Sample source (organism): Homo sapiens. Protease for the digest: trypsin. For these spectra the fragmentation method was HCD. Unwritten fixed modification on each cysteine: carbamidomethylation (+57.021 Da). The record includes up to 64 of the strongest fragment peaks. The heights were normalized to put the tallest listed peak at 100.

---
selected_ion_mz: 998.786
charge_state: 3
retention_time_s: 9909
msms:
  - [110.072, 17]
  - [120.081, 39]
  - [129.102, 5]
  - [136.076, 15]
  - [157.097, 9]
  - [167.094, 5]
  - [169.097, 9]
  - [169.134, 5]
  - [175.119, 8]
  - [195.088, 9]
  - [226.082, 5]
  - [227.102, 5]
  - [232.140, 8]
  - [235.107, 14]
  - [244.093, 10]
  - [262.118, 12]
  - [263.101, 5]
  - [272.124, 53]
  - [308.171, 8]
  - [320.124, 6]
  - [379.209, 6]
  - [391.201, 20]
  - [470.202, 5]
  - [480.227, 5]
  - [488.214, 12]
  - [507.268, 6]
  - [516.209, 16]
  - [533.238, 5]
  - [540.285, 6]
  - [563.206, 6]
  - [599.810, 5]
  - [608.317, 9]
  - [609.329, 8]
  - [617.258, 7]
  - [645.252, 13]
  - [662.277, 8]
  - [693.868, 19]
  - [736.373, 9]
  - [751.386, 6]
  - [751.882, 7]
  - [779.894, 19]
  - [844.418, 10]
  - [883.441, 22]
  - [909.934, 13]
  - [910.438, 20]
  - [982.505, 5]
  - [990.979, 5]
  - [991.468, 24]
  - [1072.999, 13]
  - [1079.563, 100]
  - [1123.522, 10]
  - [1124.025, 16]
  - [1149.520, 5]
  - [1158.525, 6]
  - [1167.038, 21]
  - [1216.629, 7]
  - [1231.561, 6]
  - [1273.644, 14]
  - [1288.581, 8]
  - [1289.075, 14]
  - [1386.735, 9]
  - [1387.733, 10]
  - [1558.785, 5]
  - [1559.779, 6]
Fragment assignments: y(1) 175.119, y(2) 232.140, y(3) 379.209, y(4) 507.268, y(5) 608.317, y(6) 736.373, y(7) 883.441, y(8) 982.505, y(9) 1079.563, y(9) 2+ 540.285, y(10) 1216.629, y(11) 1273.644, y(12) 1386.735, y(12) 2+ 693.868, y(13) 2+ 751.386, y(14) 1558.785, y(14) 2+ 779.894, y(15) 2+ 844.418, y(16) 2+ 909.934, y(17) 2+ 991.468, y(18) 2+ 1072.999, y(19) 2+ 1123.522, y(20) 2+ 1167.038, y(21) 2+ 1231.561, y(22) 2+ 1288.581, b(2) 157.097, b(3) 272.124, b(5) 533.238, b(6) 662.277, y(10)-H2O 2+ 599.810, y(20)-NH3 2+ 1158.525, b(5)-NH3 516.209, b(6)-NH3 645.252, a(2) 129.102, internal GH-CO 167.094, internal GH 195.088, internal NE-H2O 226.082, internal DF-CO 235.107, internal NE 244.093, internal FN 262.118, internal DF 263.101, internal LGH 308.171, internal GDF 320.124, imm(H) 110.072, imm(F) 120.081, imm(Y) 136.076, y(13) 2+ 13C 751.882, y(16) 2+ 13C 910.438, y(19) 2+ 13C 1124.025, y(22) 2+ 13C 1289.075, y(12) 13C 1387.733, y(14) 13C 1559.779
Peptide call: VGDFNESTYYMEGN[Deamidated]LGHPVFQTQFGR [0.99]
Modifications: deamidation on N14
Elemental formula: C134H188N34O43S
Backbone bonds with an ion: 24 of 25
Protein: Beta-ureidopropionase (UPB1, Q9UBR1)
Protein's organism: Homo sapiens
Precursor neutral mass: 2993.336 Da
Order not fixed by the main ion series: V1-G2